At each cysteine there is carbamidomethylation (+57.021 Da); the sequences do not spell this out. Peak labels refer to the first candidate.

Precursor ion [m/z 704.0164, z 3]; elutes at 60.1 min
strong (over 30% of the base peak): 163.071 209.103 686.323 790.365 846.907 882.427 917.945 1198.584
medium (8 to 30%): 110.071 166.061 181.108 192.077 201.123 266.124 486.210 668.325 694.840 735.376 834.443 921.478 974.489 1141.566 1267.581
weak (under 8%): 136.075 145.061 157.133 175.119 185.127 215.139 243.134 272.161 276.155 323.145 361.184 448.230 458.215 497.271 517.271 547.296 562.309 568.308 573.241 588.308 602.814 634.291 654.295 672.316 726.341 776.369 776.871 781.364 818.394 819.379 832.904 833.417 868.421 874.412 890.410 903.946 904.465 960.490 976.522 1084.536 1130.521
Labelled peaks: 163.071 y2 +SG; 276.155 y3 +I; 448.230 b4; 874.412 b8; 1130.521 b11 +QAG; 1267.581 b12 +H; 634.291 b12++; 726.341 b14++ +PS; 790.365 b15++ +Q; 846.907 b16++ +L; 882.427 b17++ +A; 917.945 b18++ +A; 974.489 b19++ +I; 145.061 y2-H2O; 781.364 b15-H2O++; 157.133 internal LA-CO; 185.127 internal LA; 201.123 internal IS; 266.124 internal AGH; 272.161 internal AIS; 497.271 internal PSQLA; 568.308 internal PSQLAA; 110.071 imm(H); 136.075 imm(Y)
ID: AYGRPEAEQAGHPSQLAAISG
Probability correct: 0.99
Modified residues: none | Molecular formula: C90H140N28O31 | Precursor error: +1.6 ppm | Intensity explained: 45% | Observed mass: 2109.027 Da | Stretches of unproven order: A1-R4, P5-E8, Q9-G11, P13-S14, S20-G21

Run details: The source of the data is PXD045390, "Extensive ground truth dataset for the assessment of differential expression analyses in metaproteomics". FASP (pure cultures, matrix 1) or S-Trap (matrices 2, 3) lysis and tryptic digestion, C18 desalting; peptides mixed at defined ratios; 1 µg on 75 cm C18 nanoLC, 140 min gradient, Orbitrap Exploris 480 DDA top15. Protein digestion was performed with trypsin. Note that the data were acquired on Orbitrap Exploris 480 with HCD fragmentation.